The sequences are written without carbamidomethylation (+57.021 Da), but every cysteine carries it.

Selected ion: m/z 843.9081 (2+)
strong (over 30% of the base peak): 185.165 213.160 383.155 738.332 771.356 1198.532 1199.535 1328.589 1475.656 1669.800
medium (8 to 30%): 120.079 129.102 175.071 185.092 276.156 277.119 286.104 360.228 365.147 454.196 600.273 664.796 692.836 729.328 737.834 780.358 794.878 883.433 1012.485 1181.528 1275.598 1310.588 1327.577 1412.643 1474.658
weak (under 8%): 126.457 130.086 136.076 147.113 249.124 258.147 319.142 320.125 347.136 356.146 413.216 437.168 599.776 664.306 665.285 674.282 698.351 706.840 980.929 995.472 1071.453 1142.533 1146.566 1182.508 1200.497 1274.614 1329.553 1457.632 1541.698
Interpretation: VIFEGEEGQREHEK - secure, 99%
Modifications: none
Elemental formula: C72H111N21O26
Precursor mass error: +0.4 ppm
Intensity explained: 40%
Backbone bonds with an ion: 9 of 13
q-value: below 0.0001
Protein: Valine--tRNA ligase, mitochondrial (SMACR_05409, A0A8S8ZMW2)
Location: 562-575
Taxon: Sordaria macrospora
Observed mass: 1685.802 Da
Order taken from the database: V1-I2, G5-E6, G8-Q9, R10-E11
Labelled peaks: 120.079 = immonium F, 129.102 = y1-H2O, 130.086 = y1-NH3, 147.113 = y1, 185.165 = a2, 213.160 = b2, 258.147 = y2-H2O, 276.156 = y2, 360.228 = b3, 413.216 = y3, 599.776 = y10 2+, 664.306 = y11 2+, 698.351 = y5, 729.328 = y12-NH3 2+, 737.834 = y12 2+, 883.433 = y7, 995.472 = y8-NH3, 1012.485 = y8, 1181.528 = y10-NH3, 1198.532 = y10, 1199.535 = y10 isotope, 1274.614 = b11, 1327.577 = y11, 1457.632 = y12-NH3, 1474.658 = y12

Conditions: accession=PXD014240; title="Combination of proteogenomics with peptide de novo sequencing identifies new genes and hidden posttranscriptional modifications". This one is from Sordaria macrospora. Conditions of this sample: strain: R19027 (wild type); genotype: wild type; genome: PRJNA391581; material: mycelium; time: 7 days; medium: BMM liquid medium; method: trypsin digestion, pH 8. Enzyme used for proteolysis: trypsin.